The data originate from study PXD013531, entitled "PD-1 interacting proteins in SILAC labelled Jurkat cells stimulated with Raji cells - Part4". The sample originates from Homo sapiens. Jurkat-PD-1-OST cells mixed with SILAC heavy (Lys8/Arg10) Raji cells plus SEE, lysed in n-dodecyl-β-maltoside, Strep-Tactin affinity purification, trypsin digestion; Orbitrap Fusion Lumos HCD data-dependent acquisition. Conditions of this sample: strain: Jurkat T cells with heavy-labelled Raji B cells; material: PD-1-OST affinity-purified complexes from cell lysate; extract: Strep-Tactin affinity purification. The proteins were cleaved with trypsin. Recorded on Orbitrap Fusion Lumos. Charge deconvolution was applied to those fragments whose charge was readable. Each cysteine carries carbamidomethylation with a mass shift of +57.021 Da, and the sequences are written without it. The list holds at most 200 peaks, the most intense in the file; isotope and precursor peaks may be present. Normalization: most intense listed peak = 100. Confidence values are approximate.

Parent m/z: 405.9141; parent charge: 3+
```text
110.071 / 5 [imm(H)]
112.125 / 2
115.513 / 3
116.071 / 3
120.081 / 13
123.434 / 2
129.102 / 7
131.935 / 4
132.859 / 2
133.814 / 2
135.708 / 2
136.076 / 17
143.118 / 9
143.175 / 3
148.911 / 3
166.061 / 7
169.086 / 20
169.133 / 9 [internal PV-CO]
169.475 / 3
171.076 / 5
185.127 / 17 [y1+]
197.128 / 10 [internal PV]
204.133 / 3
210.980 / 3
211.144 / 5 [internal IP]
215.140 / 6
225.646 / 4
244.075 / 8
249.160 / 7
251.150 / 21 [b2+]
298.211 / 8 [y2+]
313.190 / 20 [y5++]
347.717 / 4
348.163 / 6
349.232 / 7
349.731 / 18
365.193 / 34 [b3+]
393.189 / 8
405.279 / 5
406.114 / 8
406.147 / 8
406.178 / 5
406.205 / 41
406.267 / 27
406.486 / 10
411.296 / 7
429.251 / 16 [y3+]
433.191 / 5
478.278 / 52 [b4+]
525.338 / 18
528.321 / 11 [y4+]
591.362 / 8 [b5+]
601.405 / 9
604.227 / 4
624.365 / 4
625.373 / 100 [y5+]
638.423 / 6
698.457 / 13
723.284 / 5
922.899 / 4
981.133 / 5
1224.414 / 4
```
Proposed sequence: IHNLIPVMLR[Label:13C(6)15N(4)]
Chance of being right: 99%
Modifications: a heavy SILAC label on R10; Calculated mass: 1214.7197 Da; Precursor error: +0.6 ppm; Bond coverage: 8 of 9; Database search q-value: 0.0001; Protein match: Atypical kinase COQ8A, mitochondrial (COQ8A, Q8NI60); Protein positions: 587-596; Organism: Homo sapiens; Neutral mass: 1214.720 Da; Order not shown by the fragments: I1-H2